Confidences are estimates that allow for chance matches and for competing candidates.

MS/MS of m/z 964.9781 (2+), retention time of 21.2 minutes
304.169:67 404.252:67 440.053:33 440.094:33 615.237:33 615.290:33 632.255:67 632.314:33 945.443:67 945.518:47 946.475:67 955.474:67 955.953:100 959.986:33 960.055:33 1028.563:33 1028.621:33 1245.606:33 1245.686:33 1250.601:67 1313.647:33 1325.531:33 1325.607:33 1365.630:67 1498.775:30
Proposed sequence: VGFFLDEHHNEISGSLK
ID confidence: 0.90
Competing matches: -
Formula: C87H129N23O27 | Calculated monoisotopic mass: 1927.9428 Da | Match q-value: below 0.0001 | Order not shown by the fragments: V1-F3, F4-L5, E7-H8, H9-E11, I12-S13, G14-K17
Marked peaks: 304.169 b_3 | 404.252 y_4 | 945.443 b_8 | 1250.601 y_11 | 1325.607 b_11 | 1365.630 y_12

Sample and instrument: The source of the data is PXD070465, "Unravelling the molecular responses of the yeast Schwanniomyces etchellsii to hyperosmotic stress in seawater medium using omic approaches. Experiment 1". The sample: organism: Schwanniomyces etchellsii; strain: CECT 11406; material: yeast cells. The proteins were cleaved with trypsin. MS used: TripleTOF 6600+.